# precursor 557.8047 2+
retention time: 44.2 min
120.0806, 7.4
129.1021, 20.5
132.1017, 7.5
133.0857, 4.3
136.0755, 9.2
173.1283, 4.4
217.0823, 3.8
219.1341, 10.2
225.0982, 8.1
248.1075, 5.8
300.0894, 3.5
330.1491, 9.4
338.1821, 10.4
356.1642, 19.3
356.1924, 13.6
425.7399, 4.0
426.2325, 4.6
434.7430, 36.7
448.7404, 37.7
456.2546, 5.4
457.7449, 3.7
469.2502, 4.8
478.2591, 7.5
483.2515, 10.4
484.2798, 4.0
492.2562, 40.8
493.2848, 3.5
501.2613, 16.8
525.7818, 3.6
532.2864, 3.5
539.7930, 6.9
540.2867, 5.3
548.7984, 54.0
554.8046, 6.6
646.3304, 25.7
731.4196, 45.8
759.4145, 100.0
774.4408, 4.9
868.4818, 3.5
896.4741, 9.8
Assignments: 132.1017 [y(1) +L] | 219.1341 [y(2) +S] | 356.1924 [y(3) +H] | 493.2848 [y(8)²⁺] | 532.2864 [b(4)] | 646.3304 [b(5) +N] | 759.4145 [b(6) +L] | 896.4741 [b(7) +H] | 448.7404 [b(7)²⁺] | 492.2562 [b(8)²⁺ +S] | 338.1821 [y(3)-H2O] | 484.2798 [y(8)-H2O²⁺] | 483.2515 [b(8)-H2O²⁺] | 731.4196 [a(6)] | 868.4818 [a(7)] | 548.7984 [precursor-H2O²⁺] | 225.0982 [internal HS] | 120.0806 [immonium F]
Best match: ERFVNLHSL
Chance of being right: 0.99
Alternatives: none
PTMs: none | Molecular formula: C50H79N15O14 | Monoisotopic mass: 1113.5931 Da | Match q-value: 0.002 | Source protein: F-box only protein 33 (FBXO33, Q7Z6M2) | Species: Homo sapiens | Observed mass: 1113.595 Da | Stretches of unproven order: R2-V4

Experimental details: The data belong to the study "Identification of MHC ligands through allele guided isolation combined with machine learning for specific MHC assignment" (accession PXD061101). Species sampled: Homo sapiens. The sample: strain: LP-1; material: cell line MHC class I immunopeptides; extract: 35% acetonitrile C18 elution. Undigested sample; no protease applied. Instrument: Q Exactive, HCD.